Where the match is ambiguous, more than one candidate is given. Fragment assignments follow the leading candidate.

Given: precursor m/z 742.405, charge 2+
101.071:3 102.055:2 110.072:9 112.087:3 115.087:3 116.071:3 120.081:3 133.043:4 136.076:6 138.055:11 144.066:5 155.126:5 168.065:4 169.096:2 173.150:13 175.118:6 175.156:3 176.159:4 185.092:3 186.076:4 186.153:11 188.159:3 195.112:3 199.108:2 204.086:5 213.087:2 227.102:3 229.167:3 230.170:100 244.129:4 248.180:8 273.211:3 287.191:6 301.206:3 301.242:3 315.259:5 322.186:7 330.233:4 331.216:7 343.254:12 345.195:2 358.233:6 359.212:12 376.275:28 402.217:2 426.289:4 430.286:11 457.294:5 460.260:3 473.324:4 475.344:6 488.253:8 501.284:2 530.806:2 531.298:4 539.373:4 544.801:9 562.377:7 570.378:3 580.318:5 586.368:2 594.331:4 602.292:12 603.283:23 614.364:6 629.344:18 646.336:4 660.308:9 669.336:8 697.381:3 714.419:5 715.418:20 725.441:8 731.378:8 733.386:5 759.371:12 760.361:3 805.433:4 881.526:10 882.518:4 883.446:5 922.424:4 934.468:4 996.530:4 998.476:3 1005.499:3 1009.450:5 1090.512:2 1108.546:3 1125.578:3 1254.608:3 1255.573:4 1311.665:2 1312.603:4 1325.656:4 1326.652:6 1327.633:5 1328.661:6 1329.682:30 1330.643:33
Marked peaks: {"y1 +K[+229.1629]": 376.275, "y2 +V": 475.344, "y3 +S": 562.377, "y4 +Y": 725.441, "y6 +GV": 881.526, "y8 +ED": 1125.578, "b1 +[+229.1629]-E": 359.212, "b2 +E": 488.253, "b3 +D": 603.283, "b4 +G": 660.308, "b5 +V": 759.371, "b6 +Y": 922.424, "b7 +S": 1009.450, "b8 +V": 1108.546, "b8-18": 1090.512, "a1": 331.216, "a2": 460.260, "a5": 731.378, "imm(E)": 102.055, "imm(Y)": 136.076, "intact tag": 230.170}
ID: [+229.1629]-EEDGVYSVK[+229.1629] [99%]
Monoisotopic mass: 1482.7972 Da; Explained intensity: 37%; Bond coverage: 8 of 8; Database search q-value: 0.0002; Termini: one end was not made by the enzyme; Stretches of unproven order: none

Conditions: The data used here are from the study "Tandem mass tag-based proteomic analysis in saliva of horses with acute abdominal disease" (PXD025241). Sample origin: Equus caballus. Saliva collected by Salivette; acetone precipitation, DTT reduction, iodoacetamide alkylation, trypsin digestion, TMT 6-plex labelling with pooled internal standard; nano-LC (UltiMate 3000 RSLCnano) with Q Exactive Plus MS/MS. Conditions of this sample: material: saliva; mixed conditions: acute abdominal disease and healthy horses with pooled internal standard. Proteins were subjected to digestion with trypsin. The data come from Q Exactive Plus.